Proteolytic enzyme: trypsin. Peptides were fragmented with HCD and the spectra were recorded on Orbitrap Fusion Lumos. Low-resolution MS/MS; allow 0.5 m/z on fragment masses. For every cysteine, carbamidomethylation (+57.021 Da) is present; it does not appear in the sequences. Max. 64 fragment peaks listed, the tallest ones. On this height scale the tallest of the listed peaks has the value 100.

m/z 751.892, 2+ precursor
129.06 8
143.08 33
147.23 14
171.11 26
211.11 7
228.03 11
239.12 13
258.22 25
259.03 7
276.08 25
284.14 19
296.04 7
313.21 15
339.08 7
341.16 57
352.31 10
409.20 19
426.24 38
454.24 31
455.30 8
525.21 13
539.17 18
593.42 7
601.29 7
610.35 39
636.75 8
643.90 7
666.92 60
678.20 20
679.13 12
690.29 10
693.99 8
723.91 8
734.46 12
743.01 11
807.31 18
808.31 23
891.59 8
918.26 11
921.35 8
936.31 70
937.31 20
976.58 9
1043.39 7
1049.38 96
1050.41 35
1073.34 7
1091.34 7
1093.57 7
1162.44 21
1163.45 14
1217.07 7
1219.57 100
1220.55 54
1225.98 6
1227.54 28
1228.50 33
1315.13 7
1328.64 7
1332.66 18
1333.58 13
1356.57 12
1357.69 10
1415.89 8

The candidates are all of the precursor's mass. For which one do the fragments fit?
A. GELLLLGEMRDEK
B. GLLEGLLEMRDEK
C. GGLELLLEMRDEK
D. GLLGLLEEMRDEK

Answer D: GLLGLLEEMRDEK. Tally of matched b and y ions: 7 for A, 13 for B, 8 for C and 19 for D.

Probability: 0.90
Peaks accounted for: y10+ = 1219.57; y8+ = 1049.38; y7+ = 936.31; y11++ = 666.92; b4+ = 341.16; y10+ M+1 = 1220.55; y10++ = 610.35; a5+ = 426.24; y8+ M+1 = 1050.41; a2+ = 143.08; b5+ = 454.24; b11+ = 1227.54; b2+ = 171.11; y2+ = 276.08; y9+ = 1162.44; y5+ = 678.20; y7+ M+1 = 937.31; b3+ = 284.14; y11+ = 1332.66; y6+ = 807.31; a4+ = 313.21; y9+ M+1 = 1163.45; y1+ = 147.23; y11+ M+1 = 1333.58; y8++ = 525.21; y5+ M+1 = 679.13; b12+ = 1356.57; y7-H2O+ = 918.26; precursor-H2O++ = 743.01; b12+ M+1 = 1357.69; y1-H2O+ = 129.06; b5+ M+1 = 455.30; y10-H2O++ = 601.29; a12+ = 1328.64